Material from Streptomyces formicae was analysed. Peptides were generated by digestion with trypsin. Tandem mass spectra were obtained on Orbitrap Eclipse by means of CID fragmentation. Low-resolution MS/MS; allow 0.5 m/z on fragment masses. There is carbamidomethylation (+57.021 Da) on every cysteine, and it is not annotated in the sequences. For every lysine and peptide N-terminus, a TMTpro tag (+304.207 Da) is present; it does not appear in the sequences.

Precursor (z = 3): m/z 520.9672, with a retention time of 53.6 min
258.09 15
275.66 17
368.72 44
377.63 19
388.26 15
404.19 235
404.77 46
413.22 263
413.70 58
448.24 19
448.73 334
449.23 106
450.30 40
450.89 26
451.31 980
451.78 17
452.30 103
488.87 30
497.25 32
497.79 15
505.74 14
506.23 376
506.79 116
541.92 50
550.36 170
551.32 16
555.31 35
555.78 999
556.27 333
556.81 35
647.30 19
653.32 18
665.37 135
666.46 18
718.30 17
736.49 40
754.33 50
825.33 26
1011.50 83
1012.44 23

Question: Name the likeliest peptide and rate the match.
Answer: {"ANYTAADVK": "very strong"}

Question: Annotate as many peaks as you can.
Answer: 451.31 (y1), 550.36 (y2), 665.37 (y3), 736.49 (y4), 653.32 (b3), 754.33 (b4), 825.33 (b5), 413.22 (b5++), 448.73 (b6++), 1011.50 (b7), 506.23 (b7++), 555.78 (b8++), 497.25 (b7-H2O++), 404.19 (y5++ or b5-H2O++), 551.32 (y2 isotope), 666.46 (y3 isotope), 1012.44 (b7 isotope)

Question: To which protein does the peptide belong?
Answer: Elongation factor Ts (tsf, A0A291QGI1), residues 2 to 10.

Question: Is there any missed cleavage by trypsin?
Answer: None.

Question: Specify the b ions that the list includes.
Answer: b3, b4, b5, b6, b7 and b8.

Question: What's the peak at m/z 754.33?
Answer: That's b4 at m/z 754.33, in other words the first 4 residues (ANYT), charge 1+.